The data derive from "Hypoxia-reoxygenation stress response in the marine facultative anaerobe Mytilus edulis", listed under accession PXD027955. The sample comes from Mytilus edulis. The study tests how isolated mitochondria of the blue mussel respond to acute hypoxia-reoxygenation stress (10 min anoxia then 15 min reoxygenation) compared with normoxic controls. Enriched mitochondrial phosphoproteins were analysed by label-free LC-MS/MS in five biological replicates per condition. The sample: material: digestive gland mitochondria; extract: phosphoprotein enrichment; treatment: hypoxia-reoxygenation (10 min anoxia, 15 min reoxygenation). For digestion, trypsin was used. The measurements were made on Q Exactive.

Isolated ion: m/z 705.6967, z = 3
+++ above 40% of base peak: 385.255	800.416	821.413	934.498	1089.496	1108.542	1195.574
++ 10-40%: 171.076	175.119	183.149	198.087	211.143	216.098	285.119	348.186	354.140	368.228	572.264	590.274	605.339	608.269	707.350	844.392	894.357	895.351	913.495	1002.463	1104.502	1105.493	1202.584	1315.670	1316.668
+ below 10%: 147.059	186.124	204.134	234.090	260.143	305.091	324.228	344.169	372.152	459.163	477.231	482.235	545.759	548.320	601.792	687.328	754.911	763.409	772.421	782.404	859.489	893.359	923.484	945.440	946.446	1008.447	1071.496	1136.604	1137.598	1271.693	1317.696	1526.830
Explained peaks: y(2) +GK at 204.13, y(4) +GS at 348.19, y(5) +E at 477.23, y(6) +M at 608.27, y(7) +V at 707.35, y(8) +H at 844.39, y(9) +T at 945.44, y(10) +G at 1002.46, y(11) +S at 1089.50, y(12) +L at 1202.58, y(12)^2+ at 601.79, y(13) +L at 1315.67, y(15)^2+ +PI at 763.41, b(2) +KG at 186.12, b(6) at 590.27, b(7) +P at 687.33, b(7)^2+ at 344.17, b(8) +I at 800.42, b(9) +L at 913.50, b(13) at 1271.69, y(11)-H2O at 1071.50, b(6)-H2O at 572.26, b(8)-H2O at 782.40, a(8) at 772.42, int(PIL) at 324.23, y(9) iso1 at 946.45, y(13) iso1 at 1316.67
Leading candidate: KGESTSPILLSGTHVMEGSGK
Confidence: 99%
Molecular formula: C89H151N25O32S; Precursor error: +0.2 ppm; Share of listed intensity explained: 39%; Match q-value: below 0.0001; Protein match: Calcium-transporting ATPase (MEDL_42042, A0A8S3TCB2); Location: 237-257; Organism: Mytilus edulis; Observed mass: 2114.068 Da; Order not shown by the fragments: K1-G2, E3-S6, G18-S19, G20-K21